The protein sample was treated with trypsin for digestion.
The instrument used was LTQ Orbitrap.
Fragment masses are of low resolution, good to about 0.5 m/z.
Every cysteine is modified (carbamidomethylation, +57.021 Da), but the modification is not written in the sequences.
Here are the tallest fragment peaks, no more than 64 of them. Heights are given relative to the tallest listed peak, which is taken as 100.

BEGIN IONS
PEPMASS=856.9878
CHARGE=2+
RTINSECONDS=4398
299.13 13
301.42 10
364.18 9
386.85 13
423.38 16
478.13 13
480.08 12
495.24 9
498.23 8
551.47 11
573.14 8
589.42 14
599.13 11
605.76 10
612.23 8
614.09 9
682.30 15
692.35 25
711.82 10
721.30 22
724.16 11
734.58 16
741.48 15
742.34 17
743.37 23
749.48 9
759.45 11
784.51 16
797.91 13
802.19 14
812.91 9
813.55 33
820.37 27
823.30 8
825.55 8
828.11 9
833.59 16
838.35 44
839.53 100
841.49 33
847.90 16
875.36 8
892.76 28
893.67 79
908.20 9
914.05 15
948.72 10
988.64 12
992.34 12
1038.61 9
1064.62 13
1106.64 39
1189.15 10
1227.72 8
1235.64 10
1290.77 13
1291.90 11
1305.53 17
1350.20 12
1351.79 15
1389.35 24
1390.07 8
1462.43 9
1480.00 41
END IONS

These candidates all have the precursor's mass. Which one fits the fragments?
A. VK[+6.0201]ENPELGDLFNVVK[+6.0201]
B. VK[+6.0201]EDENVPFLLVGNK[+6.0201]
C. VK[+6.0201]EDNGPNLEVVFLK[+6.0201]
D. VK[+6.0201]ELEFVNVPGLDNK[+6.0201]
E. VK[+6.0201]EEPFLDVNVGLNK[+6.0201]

The answer is VK[+6.0201]EDENVPFLLVGNK[+6.0201], option B.

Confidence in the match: 99%
Explained peaks:
893.67	y8+
1480.00	y13+
1106.64	y10+
820.37	b7+
721.30	b6+
847.90	p-H2O++
423.38	y4+
589.42	b10++ or b5-H2O+
1064.62	b9+
478.13	b4+
1290.77	b11+
1291.90	b11+ iso1
1235.64	y11+
1390.07	b12+